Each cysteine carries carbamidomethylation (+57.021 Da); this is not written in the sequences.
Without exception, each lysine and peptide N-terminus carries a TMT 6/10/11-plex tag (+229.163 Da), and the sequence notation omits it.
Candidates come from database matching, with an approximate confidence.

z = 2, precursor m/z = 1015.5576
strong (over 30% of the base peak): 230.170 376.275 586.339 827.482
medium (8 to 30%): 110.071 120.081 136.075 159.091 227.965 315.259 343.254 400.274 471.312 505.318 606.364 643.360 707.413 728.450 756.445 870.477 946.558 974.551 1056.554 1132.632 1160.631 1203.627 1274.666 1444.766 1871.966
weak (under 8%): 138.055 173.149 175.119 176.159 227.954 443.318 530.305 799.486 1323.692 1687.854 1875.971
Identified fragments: 120.081 [immonium F]; 136.075 [immonium Y]; 159.091 [immonium W]; 230.170 [intact tag]; 315.259 [a1]; 343.254 [b1]; 376.275 [y1]; 400.274 [b2]; 443.318 [a3]; 471.312 [b3]; 505.318 [y2]; 586.339 [b4]; 606.364 [y3]; 643.360 [b5]; 707.413 [y4]; 728.450 [a6]; 756.445 [b6]; 799.486 [a7]; 827.482 [b7]; 870.477 [y5]; 946.558 [a8]; 974.551 [b8]; 1056.554 [y6]; 1132.632 [a9]; 1160.631 [b9]; 1203.627 [y7]; 1274.666 [y8]; 1323.692 [b10]; 1444.766 [y10]; 1687.854 [y13]
Leading candidate: IGADGLAFWYTTEK
Confidence: secure
Competing matches: none
Modified residues: only the fixed ones; Molecular formula: C90[13C]8H146N18[15N]2O26; Calculated monoisotopic mass: 2029.0926 Da; Precursor mass error: +4.0 ppm; Share of listed intensity explained: 89%; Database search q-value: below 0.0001; Organism: Drosophila melanogaster; Measured neutral mass: 2029.101 Da; Order not shown by the fragments: none

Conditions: The sample was prepared from Drosophila melanogaster. Sample details: material: embryos; time: 18-24 h after egg laying; extract: anti-HA immunoprecipitation; mixed conditions: BRWD3-HA IP and Oregon-R control IP, 3 replicates each. The sample was digested using trypsin. The measurements used Orbitrap Fusion as the mass spectrometer and HCD for fragmentation.